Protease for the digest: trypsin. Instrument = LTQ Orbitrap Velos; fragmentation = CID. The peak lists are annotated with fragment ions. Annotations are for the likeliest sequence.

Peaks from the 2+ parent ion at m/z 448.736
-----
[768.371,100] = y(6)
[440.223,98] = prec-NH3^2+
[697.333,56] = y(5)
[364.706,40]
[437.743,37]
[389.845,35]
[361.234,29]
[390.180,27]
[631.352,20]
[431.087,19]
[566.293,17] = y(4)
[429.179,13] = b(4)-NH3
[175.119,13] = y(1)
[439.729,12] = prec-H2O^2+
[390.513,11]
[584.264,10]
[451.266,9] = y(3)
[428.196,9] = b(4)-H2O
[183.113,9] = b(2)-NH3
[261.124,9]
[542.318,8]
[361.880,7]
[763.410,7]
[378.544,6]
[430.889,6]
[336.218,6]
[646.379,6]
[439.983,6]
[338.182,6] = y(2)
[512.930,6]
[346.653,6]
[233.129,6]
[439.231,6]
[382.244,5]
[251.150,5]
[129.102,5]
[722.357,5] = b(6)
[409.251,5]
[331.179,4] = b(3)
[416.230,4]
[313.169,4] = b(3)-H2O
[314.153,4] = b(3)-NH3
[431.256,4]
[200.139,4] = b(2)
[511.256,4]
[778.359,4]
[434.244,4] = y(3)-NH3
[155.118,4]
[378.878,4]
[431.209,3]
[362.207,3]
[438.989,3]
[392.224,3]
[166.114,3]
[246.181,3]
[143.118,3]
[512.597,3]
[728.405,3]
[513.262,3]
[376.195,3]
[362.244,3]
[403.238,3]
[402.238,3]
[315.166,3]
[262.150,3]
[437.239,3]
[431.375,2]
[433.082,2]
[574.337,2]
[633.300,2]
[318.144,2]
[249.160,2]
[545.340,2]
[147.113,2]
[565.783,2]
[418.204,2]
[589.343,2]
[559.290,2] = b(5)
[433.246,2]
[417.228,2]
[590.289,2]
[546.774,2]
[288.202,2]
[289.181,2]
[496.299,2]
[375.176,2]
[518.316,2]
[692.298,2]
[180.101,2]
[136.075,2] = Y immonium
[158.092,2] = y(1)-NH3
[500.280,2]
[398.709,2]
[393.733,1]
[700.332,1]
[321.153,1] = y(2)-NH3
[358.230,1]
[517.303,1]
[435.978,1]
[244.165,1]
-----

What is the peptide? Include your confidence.
- KAMDLYR (firm, 99%)

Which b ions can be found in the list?
b2, b3, b5 and b6.

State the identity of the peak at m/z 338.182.
The peak at m/z 338.182 belongs to y(2), i.e. the last 2 residues (YR), charge 1+.